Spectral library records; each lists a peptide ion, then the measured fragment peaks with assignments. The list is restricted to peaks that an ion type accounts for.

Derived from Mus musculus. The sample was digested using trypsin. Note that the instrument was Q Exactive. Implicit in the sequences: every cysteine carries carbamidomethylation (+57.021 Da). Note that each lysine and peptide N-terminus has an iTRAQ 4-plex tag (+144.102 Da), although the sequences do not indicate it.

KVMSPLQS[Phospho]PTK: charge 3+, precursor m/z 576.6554
101.071   22 immonium Q
145.109   30 intact tag
183.149   40 int. PL-CO
209.157   14 b1++
211.144   7 int. PL
245.162   16 y3++
279.672   28 y4-H3PO4++
291.215   87 y1
324.213   41 b3++
358.722   90 b4-H2O++
367.728   83 b4++
374.252   20 y2-H2O
392.264   49 y2
407.250   34 b5-H2O++
416.254   43 b5++
417.307   14 b1
471.306   15 y3-H2O
472.794   7 b6++
488.380   14 a2
489.316   100 y3
516.378   28 b2
558.338   35 y4-H3PO4
647.417   21 b3
686.393   18 y5-H3PO4
706.453   15 a4
716.439   81 b4-H2O
734.450   30 b4
944.583   8 b6
Confidence in the match: very high, 99%

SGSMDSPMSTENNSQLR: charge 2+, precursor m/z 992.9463
101.071   4 immonium Q
145.109   14 intact tag
158.093   4 y1-NH3
175.119   39 y1
204.147   5 a1
232.141   19 b1
288.203   5 y2
289.164   4 b2
300.120   3 int. DSP
348.201   15 a3
358.185   37 b3-H2O
376.196   34 b3
416.262   4 y3
479.242   16 a4
489.225   19 b4-H2O
503.293   6 y4
507.237   15 b4
546.221   4 int. PMSTE
604.251   4 b5-H2O
617.338   5 y5
622.263   100 b5
681.297   11 a6
691.286   13 b6-H2O
709.295   21 b6
714.352   4 y6-NH3
731.382   21 y6
860.422   13 y7
961.471   5 y8
1048.501   21 y9
1179.538   4 y10
1259.573   4 y11-NH3
1276.598   45 y11
1363.634   38 y12
1478.649   14 y13
1753.733   4 y16
Confidence in the match: very high, 99%

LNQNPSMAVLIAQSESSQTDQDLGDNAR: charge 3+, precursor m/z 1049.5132
101.071   12 immonium Q
104.053   39 immonium M
145.109   7 intact tag
158.093   9 y1-NH3
175.119   31 y1
198.087   7 int. QS-H2O
199.072   9 int. SE-H2O
199.181   12 int. LI-CO
200.103   16 int. AQ
216.098   11 int. QS
217.082   12 int. SE
227.176   11 int. LI
244.093   6 int. DQ
246.156   18 y2
313.188   6 int. IAQ
327.130   6 int. QSE-H2O
343.172   8 y3-NH3
345.141   5 int. QSE
360.199   74 y3
372.237   8 b2
387.170   5 int. PSMA
472.301   7 a3
475.226   10 y4
500.295   25 b3
532.248   51 y5
586.342   9 a4
597.312   10 b4-NH3
599.322   9 int. PSMAVL
614.339   100 b4
645.331   58 y6
711.391   7 b5
760.359   19 y7
780.413   41 b6-H2O
798.424   34 b6
871.393   11 y8-NH3
888.418   31 y8
901.470   7 a7
911.451   14 b7-H2O
929.464   30 b7
983.472   7 b8-NH3
1000.501   85 b8
1003.443   16 y9
1082.543   7 b9-NH3
1099.570   53 b9
1104.494   24 y10
1212.655   17 b10
1232.549   5 y11
1319.584   11 y12
1406.619   12 y13
1622.686   6 y15
Confidence in the match: very high, 99%